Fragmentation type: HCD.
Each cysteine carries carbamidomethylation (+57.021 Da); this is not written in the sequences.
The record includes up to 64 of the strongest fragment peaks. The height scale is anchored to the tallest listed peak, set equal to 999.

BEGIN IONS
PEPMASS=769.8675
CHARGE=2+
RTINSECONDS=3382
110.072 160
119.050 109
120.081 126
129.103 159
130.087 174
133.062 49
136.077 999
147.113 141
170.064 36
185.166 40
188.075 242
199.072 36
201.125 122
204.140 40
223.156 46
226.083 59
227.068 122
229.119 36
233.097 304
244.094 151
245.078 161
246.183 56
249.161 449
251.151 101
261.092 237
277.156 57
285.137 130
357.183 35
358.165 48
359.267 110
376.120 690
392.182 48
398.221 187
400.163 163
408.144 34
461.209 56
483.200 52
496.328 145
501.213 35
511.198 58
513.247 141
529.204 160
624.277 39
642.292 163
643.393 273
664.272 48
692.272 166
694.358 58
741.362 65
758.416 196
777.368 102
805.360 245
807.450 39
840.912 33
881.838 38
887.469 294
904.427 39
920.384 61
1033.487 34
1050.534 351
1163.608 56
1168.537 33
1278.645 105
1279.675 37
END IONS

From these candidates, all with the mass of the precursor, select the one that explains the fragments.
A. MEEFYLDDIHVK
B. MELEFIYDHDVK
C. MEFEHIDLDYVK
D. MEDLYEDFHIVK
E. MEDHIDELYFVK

D, which is MEDLYEDFHIVK. Matched fragment ions of the b and y series: 5 for A, 4 for B, 4 for C, 11 for D and 6 for E.

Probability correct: 0.99
Marked peaks: 110.07: H immonium | 120.08: F immonium | 129.10: y1-H2O | 130.09: y1-NH3 | 136.08: Y immonium | 147.11: y1 | 201.13: internal DL-CO | 223.16: internal HI-CO | 227.07: internal ED-H2O | 229.12: internal DL | 233.10: a2 | 245.08: internal ED | 246.18: y2 | 249.16: internal LY-CO | 251.15: internal HI | 261.09: b2 | 277.16: internal LY | 285.14: internal FH | 358.17: internal EDL | 359.27: y3 | 376.12: b3 | 392.18: internal DLY | 398.22: internal FHI | 400.16: internal DFH | 408.14: internal YED | 496.33: y4 | 513.25: internal DFHI | 529.20: internal EDFH | 643.39: y5 | 887.47: y7 | 1050.53: y8 | 1163.61: y9 | 1278.65: y10